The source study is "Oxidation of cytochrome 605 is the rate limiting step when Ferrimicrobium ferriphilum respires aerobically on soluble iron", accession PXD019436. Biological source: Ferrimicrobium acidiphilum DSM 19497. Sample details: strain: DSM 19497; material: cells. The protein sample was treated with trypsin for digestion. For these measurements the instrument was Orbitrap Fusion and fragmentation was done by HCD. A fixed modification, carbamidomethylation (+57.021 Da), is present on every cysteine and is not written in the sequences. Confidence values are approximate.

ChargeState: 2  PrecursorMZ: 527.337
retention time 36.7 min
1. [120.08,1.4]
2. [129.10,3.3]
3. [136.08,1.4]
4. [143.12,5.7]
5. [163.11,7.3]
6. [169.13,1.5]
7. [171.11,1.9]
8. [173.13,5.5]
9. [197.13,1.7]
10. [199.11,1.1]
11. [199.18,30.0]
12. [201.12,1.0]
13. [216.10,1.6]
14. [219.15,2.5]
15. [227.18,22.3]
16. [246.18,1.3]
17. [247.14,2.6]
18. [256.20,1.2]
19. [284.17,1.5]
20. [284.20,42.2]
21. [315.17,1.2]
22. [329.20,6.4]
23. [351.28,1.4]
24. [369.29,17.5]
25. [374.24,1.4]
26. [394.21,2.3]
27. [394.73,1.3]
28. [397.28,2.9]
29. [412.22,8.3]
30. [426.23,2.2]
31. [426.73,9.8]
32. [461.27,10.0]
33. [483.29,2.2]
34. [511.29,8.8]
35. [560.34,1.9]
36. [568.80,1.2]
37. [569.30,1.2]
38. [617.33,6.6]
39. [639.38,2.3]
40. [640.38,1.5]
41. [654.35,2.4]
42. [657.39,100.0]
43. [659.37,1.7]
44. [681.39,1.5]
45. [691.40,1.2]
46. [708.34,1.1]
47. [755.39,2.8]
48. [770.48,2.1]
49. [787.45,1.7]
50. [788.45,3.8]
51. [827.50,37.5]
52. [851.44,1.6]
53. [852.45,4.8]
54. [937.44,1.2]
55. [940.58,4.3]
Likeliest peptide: LLGIPVSQVK
Reliability: 99%
Modified residues: none
Formula: C49H88N12O13
Monoisotopic mass: 1052.6594 Da
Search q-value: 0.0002
Protein: Penicillin-binding protein PbpB (pbpB1, A0A0D8FXR8)
Location: 101-110
Residues whose order the peaks leave open: V9-K10
Peak identities: y1-H2O (129.10), int(LG-CO) (143.12), int(PV-CO) (169.13), int(LG) (171.11), int(PV) (197.13), a2 (199.18), int(SQ) (216.10), b2 (227.18), y2 (246.18), a3 (256.20), b3 (284.20), int(VSQ) (315.17), y6++ (329.20), a4 (369.29), y3 (374.24), b4 (397.28), int(PVSQ) (412.22), y4 (461.27), int(PVSQV) (511.29), y5 (560.34), y6-H2O (639.38), y6 (657.39), y7 (770.48), y8 (827.50), y9 (940.58)